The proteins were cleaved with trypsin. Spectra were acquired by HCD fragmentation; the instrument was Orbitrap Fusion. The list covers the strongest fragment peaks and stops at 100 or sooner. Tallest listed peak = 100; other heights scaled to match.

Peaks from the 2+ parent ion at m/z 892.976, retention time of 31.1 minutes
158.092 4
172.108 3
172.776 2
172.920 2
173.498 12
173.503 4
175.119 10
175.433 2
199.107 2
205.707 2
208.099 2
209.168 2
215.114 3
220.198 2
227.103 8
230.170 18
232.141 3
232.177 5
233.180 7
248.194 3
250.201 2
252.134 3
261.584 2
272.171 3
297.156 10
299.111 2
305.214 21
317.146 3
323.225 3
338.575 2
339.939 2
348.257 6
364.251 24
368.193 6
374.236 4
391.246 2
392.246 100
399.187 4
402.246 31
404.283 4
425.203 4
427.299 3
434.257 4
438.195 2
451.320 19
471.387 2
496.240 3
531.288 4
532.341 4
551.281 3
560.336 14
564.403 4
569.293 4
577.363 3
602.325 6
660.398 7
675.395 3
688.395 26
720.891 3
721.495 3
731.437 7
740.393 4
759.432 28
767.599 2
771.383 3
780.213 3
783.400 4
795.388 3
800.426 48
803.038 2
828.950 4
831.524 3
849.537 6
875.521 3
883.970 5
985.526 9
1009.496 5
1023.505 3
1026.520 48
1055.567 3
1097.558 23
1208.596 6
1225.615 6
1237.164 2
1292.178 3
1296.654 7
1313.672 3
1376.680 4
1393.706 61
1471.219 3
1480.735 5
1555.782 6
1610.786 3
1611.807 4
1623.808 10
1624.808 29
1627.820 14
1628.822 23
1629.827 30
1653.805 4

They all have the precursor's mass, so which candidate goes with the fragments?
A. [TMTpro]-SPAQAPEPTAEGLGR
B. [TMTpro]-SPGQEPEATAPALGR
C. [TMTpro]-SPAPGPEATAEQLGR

[TMTpro]-SPAQAPEPTAEGLGR, choice A. Matched b and y ions stand at 16 for A, 5 for B and 8 for C.

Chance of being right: 99%
Explained peaks: 175.119 y(1) | 232.141 y(2) | 402.246 y(4) | 531.288 y(5) | 602.325 y(6) | 800.426 y(8) | 1026.520 y(10) | 1097.558 y(11) | 1225.615 y(12) | 1296.654 y(13) | 1393.706 y(14) | 392.246 b(1) | 560.336 b(3) | 688.395 b(4) | 759.432 b(5) | 985.526 b(7) | 158.092 y(1)-NH3 | 215.114 y(2)-NH3 | 783.400 y(8)-NH3 | 1009.496 y(10)-NH3 | 1208.596 y(12)-NH3 | 1376.680 y(14)-NH3 | 364.251 a(1) | 532.341 a(3) | 660.398 a(4) | 731.437 a(5) | 883.970 precursor-H2O++ | 199.107 int PT | 227.103 int PE | 297.156 int PAQ | 368.193 int PAQA | 399.187 int EPTA | 425.203 int PEPT | 496.240 int PEPTA | 569.293 int PTAEGL | 305.214 intact tag